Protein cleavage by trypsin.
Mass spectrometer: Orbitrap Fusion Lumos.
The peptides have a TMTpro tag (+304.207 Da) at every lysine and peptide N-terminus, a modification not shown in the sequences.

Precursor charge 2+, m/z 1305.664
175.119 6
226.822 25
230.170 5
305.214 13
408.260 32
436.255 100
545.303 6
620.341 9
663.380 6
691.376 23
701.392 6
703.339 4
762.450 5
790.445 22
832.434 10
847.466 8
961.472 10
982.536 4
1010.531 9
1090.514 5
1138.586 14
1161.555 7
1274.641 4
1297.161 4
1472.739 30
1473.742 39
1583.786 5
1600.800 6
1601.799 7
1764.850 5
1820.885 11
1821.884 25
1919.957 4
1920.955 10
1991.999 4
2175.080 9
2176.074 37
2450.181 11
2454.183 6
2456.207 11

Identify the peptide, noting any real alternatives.
1) MPSAVGYQPTLAEEMGVLQER - very strong

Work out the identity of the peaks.
* 436.255 = b1
* 1473.742 = y13 13C
* 408.260 = a1
* 1472.739 = y13
* 691.376 = b4
* 790.445 = b5
* 1138.586 = b8
* 305.214 = intact tag
* 1820.885 = y16
* 832.434 = y7
* 961.472 = y8
* 2175.080 = y20
* 620.341 = b3
* 1010.531 = b7
* 847.466 = b6
* 1161.555 = y10
* 1601.799 = y14 13C
* 1600.800 = y14
* 545.303 = y4
* 663.380 = a4
* 701.392 = y6
* 175.119 = y1
* 1090.514 = y9
* 762.450 = a5
* 1919.957 = y17
* 1274.641 = y11
* 982.536 = a7
* 1297.161 = p-NH3^2+

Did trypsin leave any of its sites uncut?
None were missed.

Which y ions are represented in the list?
y1, y4, y6, y7, y8, y9, y10, y11, y13, y14, y16, y17 and y20.

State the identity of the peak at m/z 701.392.
m/z 701.392 is due to y6, that is, the last 6 residues (GVLQER), charge 1+.